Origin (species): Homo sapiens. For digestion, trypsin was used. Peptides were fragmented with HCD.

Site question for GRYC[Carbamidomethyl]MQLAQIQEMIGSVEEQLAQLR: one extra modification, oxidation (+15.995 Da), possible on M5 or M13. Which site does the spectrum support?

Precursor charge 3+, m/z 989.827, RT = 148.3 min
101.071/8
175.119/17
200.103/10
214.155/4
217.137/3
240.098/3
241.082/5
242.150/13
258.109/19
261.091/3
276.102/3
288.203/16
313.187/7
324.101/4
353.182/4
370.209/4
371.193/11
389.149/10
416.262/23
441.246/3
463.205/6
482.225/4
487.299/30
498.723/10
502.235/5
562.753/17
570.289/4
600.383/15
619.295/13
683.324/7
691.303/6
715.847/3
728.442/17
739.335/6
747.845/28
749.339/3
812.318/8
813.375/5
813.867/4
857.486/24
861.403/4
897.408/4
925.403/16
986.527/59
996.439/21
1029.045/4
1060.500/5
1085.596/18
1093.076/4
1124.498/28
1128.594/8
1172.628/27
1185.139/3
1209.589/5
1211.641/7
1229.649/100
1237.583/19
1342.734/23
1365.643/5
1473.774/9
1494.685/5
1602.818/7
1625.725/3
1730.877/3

Fits M5, not M13: b12^2 at 747.845, b8 at 996.439 and b9 at 1124.498. Answer: M5 (GRYC[Carbamidomethyl]M[Oxidation]QLAQIQEMIGSVEEQLAQLR).

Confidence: near certain
Assigned peaks: Imm-Q at 101.071 | y1 at 175.119 | AQ internal at 200.103 | QL-CO internal at 214.155 | QE-H2O internal at 240.098 | QL internal at 242.150 | QE internal at 258.109 | EM internal at 261.091 | M[Oxidation]Q internal at 276.102 | y2 at 288.203 | QLA internal at 313.187 | YC[Carbamidomethyl] internal at 324.101 | IQE-H2O internal at 353.182 | QIQ internal at 370.209 | IQE internal at 371.193 | QEM internal at 389.149 | y3 at 416.262 | QLAQ internal at 441.246 | b7^2 at 463.205 | y4 at 487.299 | b8^2 at 498.723 | IQEM internal at 502.235 | b9^2 at 562.753 | y5 at 600.383 | b10^2 at 619.295 | b11^2 at 683.324 | y6 at 728.442 | b12-NH3^2 at 739.335 | b12^2 at 747.845 | b6 at 812.318 | y7 at 857.486 | b7-CH4SO at 861.403 | a7 at 897.408 | b7 at 925.403 | y8 at 986.527 | b8 at 996.439 | b9-CH4SO at 1060.500 | y9 at 1085.596 | b9 at 1124.498 | y10 at 1172.628 | a10 at 1209.589 | y11-H2O at 1211.641 | y11 at 1229.649 | b10 at 1237.583 | y12 at 1342.734 | b11 at 1365.643 | y13 at 1473.774 | b12 at 1494.685 | y14 at 1602.818 | b13 at 1625.725 | y15 at 1730.877